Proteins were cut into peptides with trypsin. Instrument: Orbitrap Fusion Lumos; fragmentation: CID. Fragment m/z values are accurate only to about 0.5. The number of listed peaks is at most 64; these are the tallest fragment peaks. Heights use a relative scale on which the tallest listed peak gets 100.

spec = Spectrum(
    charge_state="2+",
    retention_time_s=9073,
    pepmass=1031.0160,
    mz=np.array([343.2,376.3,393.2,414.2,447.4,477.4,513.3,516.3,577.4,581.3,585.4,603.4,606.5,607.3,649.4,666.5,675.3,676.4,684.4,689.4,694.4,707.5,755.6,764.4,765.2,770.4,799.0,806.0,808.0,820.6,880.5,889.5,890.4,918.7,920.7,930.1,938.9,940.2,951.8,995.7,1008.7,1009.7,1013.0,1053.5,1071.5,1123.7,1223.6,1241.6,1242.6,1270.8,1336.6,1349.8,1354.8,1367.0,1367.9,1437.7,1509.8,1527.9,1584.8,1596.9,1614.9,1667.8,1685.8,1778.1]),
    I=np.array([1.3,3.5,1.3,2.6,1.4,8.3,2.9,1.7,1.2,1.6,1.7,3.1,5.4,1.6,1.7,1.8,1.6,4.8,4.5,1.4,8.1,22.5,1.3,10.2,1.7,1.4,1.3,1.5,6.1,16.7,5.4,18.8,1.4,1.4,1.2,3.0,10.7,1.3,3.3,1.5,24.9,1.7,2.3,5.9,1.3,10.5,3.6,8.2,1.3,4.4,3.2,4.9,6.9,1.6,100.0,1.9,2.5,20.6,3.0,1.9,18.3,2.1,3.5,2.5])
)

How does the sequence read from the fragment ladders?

Precursor: m/z 1031.0160; charge: 2+; neutral mass: 2060.017 Da.

The y series is read from the C-terminus and starts from water plus a proton (19.018):
y1 376.3: +357.3 = K(+229.16)
y2 477.4: +101.1 = T
y3 606.5: +129.1 = E
y4 707.5: +101.0 = T
y5 820.6: +113.1 = L/I
y6 951.8: +131.2 = M
y7 1008.7: +56.9 = G
y8 1123.7: +115.0 = D
y9 1270.8: +147.1 = F
y10 1367.9: +97.1 = P
y11 1527.9: +160.0 = C(+57.02)
y12 1614.9: +87.0 = S
y13 1778.1: +163.2 = Y
Spacing between the final y ion and MH+: 282.9 = a gap consistent with P + W

b series, N-terminal end first, starting from the mass of a proton (1.007):
b ion 447.4: +446.4 = a gap, left open
b ion 694.4: +247.0 = a gap consistent with C(+57.02) + S
b ion 1053.5: +359.1 = a gap, left open
b ion 1241.6: +188.1 = a gap consistent with G + M, or S + T
b ion 1354.8: +113.2 = L/I
b ion 1584.8: +230.0 = a gap consistent with D + D, or E + T, or M + V
b ion 1685.8: +101.0 = T
Remainder from the last b ion to MH+ minus water: 357.2 = K(+229.16)

These steps get as far as {282.9}YSC(cam)PFDGMLTETK(tmt), leaving the gaps open. L stands for leucine or isoleucine, which have the same mass.

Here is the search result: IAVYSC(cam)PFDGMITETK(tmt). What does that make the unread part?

IAV weighs 283.190, for the gap of 282.9.
The whole peptide comes to 2060.016 Da, against 2060.017 measured.

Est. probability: 99%
Interpreted peaks:
| m/z | ion |
|---|---|
| 376.3 | y1 |
| 447.4 | b4 |
| 477.4 | y2 |
| 606.5 | y3 |
| 607.3 | y3 isotope |
| 676.4 | b6-H2O |
| 684.4 | y10^2 |
| 694.4 | b6 |
| 707.5 | y4 |
| 764.4 | y11^2 |
| 808.0 | y12^2 |
| 820.6 | y5 |
| 880.5 | y13-H2O^2 |
| 889.5 | y13^2 |
| 930.1 | y14-H2O^2 |
| 938.9 | y14^2 |
| 951.8 | y6 |
| 1008.7 | y7 |
| 1009.7 | y7 isotope |
| 1053.5 | b9 |
| 1123.7 | y8 |
| 1223.6 | b11-H2O |
| 1241.6 | b11 |
| 1242.6 | b11 isotope |
| 1270.8 | y9 |
| 1336.6 | b12-H2O |
| 1349.8 | y10-H2O |
| 1354.8 | b12 |
| 1367.9 | y10 |
| 1437.7 | b13-H2O |
| 1509.8 | y11-H2O |
| 1527.9 | y11 |
| 1584.8 | b14 |
| 1596.9 | y12-H2O |
| 1614.9 | y12 |
| 1667.8 | b15-H2O |
| 1685.8 | b15 |
| 1778.1 | y13 |